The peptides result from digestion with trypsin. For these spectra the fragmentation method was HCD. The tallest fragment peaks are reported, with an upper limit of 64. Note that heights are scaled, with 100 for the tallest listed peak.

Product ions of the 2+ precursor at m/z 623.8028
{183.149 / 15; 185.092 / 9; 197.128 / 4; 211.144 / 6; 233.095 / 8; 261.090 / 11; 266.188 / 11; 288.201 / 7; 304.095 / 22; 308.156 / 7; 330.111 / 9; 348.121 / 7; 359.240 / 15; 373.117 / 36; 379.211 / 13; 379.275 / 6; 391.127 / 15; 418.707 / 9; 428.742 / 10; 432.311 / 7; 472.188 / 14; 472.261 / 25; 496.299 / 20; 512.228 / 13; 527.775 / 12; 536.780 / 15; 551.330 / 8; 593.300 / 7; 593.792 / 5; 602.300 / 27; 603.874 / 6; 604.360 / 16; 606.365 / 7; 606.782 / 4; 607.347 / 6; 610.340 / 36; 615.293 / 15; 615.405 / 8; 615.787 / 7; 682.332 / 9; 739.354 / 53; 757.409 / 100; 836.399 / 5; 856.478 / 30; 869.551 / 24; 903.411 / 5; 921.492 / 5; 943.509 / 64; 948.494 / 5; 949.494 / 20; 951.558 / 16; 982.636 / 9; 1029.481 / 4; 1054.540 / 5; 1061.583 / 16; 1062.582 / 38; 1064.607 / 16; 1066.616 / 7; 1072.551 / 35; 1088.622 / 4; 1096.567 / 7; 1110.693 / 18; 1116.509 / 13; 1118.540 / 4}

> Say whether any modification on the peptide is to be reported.
Yes. The peptide carries the following: carbamylation on the N-terminus.

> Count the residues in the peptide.
The peptide has 10 residues.

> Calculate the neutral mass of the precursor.
From (m/z − 1.00728) × 2 we get 1245.591 Da.

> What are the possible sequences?
(+43.01)-MESVFNHAIR (very strong)

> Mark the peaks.
288.201 y(2)
304.095 b(2)
359.240 y(3)
373.117 b(3)-H2O
379.211 y(6) 2+
391.127 b(3)
428.742 y(7) 2+
472.188 b(4)-H2O
472.261 y(8) 2+
496.299 y(4)
527.775 y(9)-H2O 2+
536.780 y(9) 2+
610.340 y(5)
615.293 precursor-NH3 2+
757.409 y(6)
856.478 y(7)
943.509 y(8)
1054.540 y(9)-H2O
1072.551 y(9)

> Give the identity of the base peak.
For m/z 757.409, the assignment is y(6): the last 6 residues (FNHAIR), charge 1+.